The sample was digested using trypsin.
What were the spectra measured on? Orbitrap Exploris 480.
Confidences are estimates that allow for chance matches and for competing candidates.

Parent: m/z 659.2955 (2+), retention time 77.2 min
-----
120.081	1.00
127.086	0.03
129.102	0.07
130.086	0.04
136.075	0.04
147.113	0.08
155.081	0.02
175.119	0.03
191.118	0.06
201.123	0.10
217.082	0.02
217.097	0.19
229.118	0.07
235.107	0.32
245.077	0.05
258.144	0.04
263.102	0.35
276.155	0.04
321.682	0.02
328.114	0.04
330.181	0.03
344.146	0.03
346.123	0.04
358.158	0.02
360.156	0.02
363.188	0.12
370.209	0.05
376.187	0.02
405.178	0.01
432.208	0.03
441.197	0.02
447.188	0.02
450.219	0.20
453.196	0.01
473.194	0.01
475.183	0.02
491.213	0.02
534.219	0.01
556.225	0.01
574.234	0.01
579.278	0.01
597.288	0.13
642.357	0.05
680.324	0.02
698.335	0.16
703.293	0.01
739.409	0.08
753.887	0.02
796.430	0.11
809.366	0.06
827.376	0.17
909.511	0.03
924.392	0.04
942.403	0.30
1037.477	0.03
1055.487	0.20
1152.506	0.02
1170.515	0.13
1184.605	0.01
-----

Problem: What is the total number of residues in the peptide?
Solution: It contains 11 residues.

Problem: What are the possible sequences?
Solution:
#1 FDLDETFSSEK (99%)

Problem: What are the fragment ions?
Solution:
120.081 → imm. F
129.102 → y1-H2O
130.086 → y1-NH3
147.113 → y1
201.123 → int. DL-CO
217.082 → int. SE
229.118 → int. DL
235.107 → a2
245.077 → int. DE
258.144 → y2-H2O
263.102 → b2
276.155 → y2
328.114 → int. DET-H2O
344.146 → int. DLD
346.123 → int. DET
358.158 → int. LDE
363.188 → y3
376.187 → b3
432.208 → y4-H2O
450.219 → y4
491.213 → b4
579.278 → y5-H2O
597.288 → y5
680.324 → y6-H2O
698.335 → y6
703.293 → b6-H2O
809.366 → y7-H2O
827.376 → y7
924.392 → y8-H2O
942.403 → y8
1037.477 → y9-H2O
1055.487 → y9
1152.506 → y10-H2O
1170.515 → y10